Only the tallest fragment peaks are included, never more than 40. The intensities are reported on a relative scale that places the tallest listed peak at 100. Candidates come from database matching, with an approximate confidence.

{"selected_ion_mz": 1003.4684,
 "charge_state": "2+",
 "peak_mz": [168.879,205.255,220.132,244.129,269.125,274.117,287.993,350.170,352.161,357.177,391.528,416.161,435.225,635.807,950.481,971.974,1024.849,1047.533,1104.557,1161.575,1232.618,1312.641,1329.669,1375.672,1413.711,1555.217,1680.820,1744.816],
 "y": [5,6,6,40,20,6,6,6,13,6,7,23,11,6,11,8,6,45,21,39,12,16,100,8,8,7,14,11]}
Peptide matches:
- GGFPGNM(ox)PAGGPPNNRGPAPQ 90%
Elemental formula: C85H128N28O27S
Cleavages seen: 8 of 20
From protein: Heterogeneous nuclear ribonucleoprotein K homolog (hrpk-1, P91277)
Location: 220-240
Taxon: Caenorhabditis elegans
Marked peaks:
244.129: y2
269.125: int(PGN)
416.161: int(PGNM(ox))
950.481: y9
1047.533: y10
1104.557: y11
1161.575: y12
1232.618: y13
1312.641: y14-NH3
1329.669: y14
1680.820: y18-CH4SO
1744.816: y18

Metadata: The material is from Caenorhabditis elegans. Conditions of this sample: strain: syp-4::ha(ie29); gfp::cosa-1(meIs8); genotype: HA-tagged SYP-4, GFP-tagged COSA-1; material: meiotic nuclei from germline; time: young adult (48 hours after L1); medium: peptone-enriched nematode growth medium with E. coli OP50; treatment: bait: anti-HA antibody (SYP-4::HA); extract: anti-HA immunoprecipitation, in-gel digestion. Enzymatic digestion was performed using chymotrypsin.